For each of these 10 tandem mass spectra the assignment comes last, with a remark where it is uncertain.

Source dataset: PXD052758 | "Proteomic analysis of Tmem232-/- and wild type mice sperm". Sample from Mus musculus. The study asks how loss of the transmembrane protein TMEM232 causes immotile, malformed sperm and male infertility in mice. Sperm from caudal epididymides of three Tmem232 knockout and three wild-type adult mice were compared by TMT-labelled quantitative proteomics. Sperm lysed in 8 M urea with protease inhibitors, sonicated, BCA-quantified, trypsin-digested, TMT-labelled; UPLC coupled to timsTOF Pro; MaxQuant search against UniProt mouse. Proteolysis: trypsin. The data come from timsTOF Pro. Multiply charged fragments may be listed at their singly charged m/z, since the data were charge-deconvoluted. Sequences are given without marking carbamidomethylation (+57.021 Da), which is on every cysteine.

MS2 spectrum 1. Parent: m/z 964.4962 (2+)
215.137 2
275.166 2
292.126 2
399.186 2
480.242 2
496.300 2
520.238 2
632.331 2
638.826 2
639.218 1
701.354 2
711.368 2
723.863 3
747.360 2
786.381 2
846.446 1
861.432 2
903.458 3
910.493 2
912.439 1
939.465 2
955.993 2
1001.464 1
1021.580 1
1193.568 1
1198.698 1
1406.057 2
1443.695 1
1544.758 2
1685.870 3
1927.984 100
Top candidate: LEVQQLQADRDSLQER
Confidence: 90%
Other possibilities: none in contention
Precursor error: +1.0 ppm | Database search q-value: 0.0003
Peak annotations: 215.137 is a2 | 632.331 is y5 | 747.360 is y6 | 903.458 is y7 | 910.493 is b8 | 1001.464 is y8-NH3

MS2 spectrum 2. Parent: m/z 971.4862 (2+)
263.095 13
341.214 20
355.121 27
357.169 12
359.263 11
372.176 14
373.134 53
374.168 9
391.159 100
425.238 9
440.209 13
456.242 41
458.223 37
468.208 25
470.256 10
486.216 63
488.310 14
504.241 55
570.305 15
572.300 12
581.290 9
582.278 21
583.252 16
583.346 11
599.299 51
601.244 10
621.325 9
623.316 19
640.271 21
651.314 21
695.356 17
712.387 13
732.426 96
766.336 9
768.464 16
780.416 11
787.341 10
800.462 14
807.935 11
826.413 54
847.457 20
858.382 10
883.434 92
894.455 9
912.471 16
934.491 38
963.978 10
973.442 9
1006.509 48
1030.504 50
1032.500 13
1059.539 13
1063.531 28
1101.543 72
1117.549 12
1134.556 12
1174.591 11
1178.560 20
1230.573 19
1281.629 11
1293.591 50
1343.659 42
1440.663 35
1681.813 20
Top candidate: EENLLLEAFGPCLPDPK
Confidence: 99%
Other possibilities: none in contention
Precursor error: +1.3 ppm | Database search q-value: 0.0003
Peak annotations: 355.121 is b3-H2O | 373.134 is b3 | 456.242 is y4 | 458.223 is a4 | 468.208 is b4-H2O | 486.216 is b4 | 581.290 is b5-H2O | 582.278 is b5-NH3 | 583.252 is internal PCLPD | 599.299 is b5 | 695.356 is b6-NH3 | 712.387 is b6 | 826.413 is y7 | 883.434 is y8 | 894.455 is b8-H2O | 912.471 is b8 | 1030.504 is y9 | 1059.539 is b9 | 1101.543 is y10 | 1230.573 is y11 | 1343.659 is y12

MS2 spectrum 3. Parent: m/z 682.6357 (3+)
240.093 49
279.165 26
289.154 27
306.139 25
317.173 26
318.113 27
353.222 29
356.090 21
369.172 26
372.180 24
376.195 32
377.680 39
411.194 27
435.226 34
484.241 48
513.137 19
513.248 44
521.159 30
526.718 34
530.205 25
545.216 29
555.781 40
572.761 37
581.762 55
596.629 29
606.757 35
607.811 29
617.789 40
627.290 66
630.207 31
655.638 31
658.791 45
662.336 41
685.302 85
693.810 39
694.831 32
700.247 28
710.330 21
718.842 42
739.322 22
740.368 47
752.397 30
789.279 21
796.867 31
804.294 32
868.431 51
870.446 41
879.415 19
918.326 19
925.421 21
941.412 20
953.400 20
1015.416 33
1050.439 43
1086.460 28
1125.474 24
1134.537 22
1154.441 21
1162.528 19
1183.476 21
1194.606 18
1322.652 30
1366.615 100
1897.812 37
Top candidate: MEGDLNEM[+15.9949]EIQLNHSNR
Confidence: 85%
Other possibilities: none of these (confidence 15%)
Precursor error: -4.4 ppm | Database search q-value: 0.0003
Peak annotations: 318.113 is b3 | 376.195 is y3 | 513.248 is y4 | 555.781 is y9++ | 627.290 is y5 | 685.302 is y11-NH3++ | 740.368 is y6 | 868.431 is y7 | 918.326 is b8-H2O | 1897.812 is y16-NH3

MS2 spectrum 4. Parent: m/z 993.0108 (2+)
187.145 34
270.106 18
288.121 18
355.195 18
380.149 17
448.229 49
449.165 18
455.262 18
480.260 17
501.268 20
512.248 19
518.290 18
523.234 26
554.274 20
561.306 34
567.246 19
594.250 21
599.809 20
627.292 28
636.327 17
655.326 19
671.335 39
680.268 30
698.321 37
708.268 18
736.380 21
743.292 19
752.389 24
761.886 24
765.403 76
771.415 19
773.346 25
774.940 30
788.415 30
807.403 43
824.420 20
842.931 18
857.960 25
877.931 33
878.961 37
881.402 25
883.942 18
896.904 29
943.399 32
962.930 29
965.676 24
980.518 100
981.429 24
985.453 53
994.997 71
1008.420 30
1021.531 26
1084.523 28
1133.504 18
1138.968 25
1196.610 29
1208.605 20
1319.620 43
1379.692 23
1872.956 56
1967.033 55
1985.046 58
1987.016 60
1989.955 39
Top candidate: LSTAQSTVLM[+15.9949]ATGFIWSR
Confidence: 90%
Other possibilities: none in contention
Precursor error: -0.9 ppm | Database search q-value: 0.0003
Peak annotations: 355.195 is b4-H2O | 448.229 is y3 | 501.268 is b5 | 671.335 is b7-H2O | 765.403 is y6 | 788.415 is b8 | 883.942 is y16-H2O++ | 1084.523 is y9

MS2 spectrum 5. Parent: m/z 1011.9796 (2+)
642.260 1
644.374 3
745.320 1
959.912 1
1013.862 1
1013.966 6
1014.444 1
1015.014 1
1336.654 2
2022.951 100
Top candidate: DSEQGAVGPASDGAHPVTTAR
Confidence: 60%
Other possibilities: none of these (confidence 40%)
Peak annotations: 644.374 is y6 | 1336.654 is y14 | 2022.951 is precursor

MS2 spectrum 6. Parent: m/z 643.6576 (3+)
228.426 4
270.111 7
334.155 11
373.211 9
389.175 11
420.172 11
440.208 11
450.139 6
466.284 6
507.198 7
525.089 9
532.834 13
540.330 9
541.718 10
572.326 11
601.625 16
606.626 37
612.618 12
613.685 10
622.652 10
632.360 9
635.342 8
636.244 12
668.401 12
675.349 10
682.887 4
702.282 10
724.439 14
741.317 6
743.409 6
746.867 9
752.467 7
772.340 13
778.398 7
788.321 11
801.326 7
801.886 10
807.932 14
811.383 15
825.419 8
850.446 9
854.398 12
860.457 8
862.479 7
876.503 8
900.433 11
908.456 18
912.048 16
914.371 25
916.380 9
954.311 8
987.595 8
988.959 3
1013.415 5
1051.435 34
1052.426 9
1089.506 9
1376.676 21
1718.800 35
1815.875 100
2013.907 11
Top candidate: IPVQDIIVHQDFSMMR
Confidence: 90%
Other possibilities: none in contention
Precursor error: -7.2 ppm | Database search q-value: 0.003
Peak annotations: 420.172 is y3-NH3 | 440.208 is internal PVQD | 507.198 is y4-NH3 | 572.326 is b10++ | 908.456 is y15++ | 914.371 is y7 | 1051.435 is y8 | 1376.676 is y11 | 1718.800 is y14 | 1815.875 is y15

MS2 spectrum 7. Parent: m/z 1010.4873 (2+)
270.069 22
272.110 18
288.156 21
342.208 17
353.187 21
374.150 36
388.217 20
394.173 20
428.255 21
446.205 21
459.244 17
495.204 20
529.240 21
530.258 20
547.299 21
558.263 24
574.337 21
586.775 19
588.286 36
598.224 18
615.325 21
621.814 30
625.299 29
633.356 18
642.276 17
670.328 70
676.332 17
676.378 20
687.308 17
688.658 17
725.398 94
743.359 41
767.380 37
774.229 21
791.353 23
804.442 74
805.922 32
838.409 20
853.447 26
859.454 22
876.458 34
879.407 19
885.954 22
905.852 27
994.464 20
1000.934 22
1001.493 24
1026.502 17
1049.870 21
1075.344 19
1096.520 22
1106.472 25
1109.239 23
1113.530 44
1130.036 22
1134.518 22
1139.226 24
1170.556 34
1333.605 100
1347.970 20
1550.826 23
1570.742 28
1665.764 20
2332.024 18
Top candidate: MNLSQLYGSSTAGYIVCR
Confidence: 90%
Other possibilities: none in contention
Precursor error: +2.3 ppm | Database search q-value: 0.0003
Peak annotations: 446.205 is b4 | 547.299 is y4 | 670.328 is b6-NH3 | 767.380 is y6 | 838.409 is y7 | 994.464 is b9 | 1001.493 is precursor-H2O++ | 1026.502 is y9 | 1096.520 is y10-NH3 | 1113.530 is y10 | 1170.556 is y11 | 1333.605 is y12

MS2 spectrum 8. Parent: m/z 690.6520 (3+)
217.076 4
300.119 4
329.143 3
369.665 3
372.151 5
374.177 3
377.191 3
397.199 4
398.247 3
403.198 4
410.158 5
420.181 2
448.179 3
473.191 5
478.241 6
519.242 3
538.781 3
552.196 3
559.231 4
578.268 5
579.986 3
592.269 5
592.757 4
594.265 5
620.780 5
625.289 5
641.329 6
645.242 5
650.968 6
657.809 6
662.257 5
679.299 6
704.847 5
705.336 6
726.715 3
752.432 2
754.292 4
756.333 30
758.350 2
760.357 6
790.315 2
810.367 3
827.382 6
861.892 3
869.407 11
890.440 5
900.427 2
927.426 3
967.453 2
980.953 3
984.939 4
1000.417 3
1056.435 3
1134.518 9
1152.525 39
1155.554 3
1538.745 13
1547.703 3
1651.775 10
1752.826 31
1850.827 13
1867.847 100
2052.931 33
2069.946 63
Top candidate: TTDTNEQKPGELYDTAMR
Confidence: 99%
Other possibilities: none in contention
Precursor error: -1.4 ppm | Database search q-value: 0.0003
Peak annotations: 300.119 is b3-H2O | 369.665 is y6-H2O++ | 372.151 is internal NEQ | 377.191 is y3 | 478.241 is y4 | 519.242 is y9-H2O++ | 592.269 is b11-H2O++ | 592.757 is b11-NH3++ | 645.242 is b6-NH3 | 657.809 is b12++ | 662.257 is b6 | 704.847 is y12++ | 756.333 is y6 | 760.357 is y13-H2O++ | 790.315 is b7 | 869.407 is y7 | 984.939 is y17++ | 1134.518 is y10-H2O | 1152.525 is y10 | 1651.775 is y14 | 1752.826 is y15 | 1850.827 is y16-NH3 | 1867.847 is y16 | 2069.946 is precursor

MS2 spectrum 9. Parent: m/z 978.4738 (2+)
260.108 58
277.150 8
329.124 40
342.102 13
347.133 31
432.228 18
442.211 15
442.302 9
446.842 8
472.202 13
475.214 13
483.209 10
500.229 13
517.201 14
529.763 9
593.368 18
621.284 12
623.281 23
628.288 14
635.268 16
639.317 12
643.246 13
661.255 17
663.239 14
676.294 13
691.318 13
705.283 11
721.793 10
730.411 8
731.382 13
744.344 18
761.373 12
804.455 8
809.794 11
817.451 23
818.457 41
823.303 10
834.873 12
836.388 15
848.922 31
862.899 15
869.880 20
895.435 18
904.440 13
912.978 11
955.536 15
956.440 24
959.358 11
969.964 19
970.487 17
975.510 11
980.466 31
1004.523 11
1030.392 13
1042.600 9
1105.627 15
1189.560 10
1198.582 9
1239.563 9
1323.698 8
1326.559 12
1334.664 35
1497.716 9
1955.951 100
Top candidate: MQSIYGSWWSHGLYIK
Confidence: 90%
Other possibilities: none in contention
Precursor error: -3.5 ppm | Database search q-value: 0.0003
Peak annotations: 260.108 is b2 | 329.124 is b3-H2O | 347.133 is b3 | 442.211 is b4-H2O | 593.368 is y5 | 623.281 is b5 | 730.411 is y6 | 817.451 is y7 | 848.922 is y14++ | 904.440 is y15-NH3++ | 969.964 is precursor-NH3++

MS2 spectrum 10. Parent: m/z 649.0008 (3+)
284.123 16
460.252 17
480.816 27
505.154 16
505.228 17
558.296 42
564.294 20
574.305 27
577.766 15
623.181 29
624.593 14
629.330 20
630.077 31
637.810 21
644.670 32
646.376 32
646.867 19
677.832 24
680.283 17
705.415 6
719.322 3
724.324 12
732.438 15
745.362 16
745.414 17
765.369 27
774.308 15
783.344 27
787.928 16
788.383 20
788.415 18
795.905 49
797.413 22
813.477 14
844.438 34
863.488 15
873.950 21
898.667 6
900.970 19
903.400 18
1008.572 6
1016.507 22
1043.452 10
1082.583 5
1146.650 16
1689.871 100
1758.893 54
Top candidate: SVAPPCSTHIYSFIPLR
Confidence: 90%
Other possibilities: none in contention
Precursor error: -6.3 ppm | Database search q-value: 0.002
Peak annotations: 724.324 is b13++ | 732.438 is y6 | 795.905 is y13++ | 844.438 is y14++ | 1008.572 is y8 | 1758.893 is y15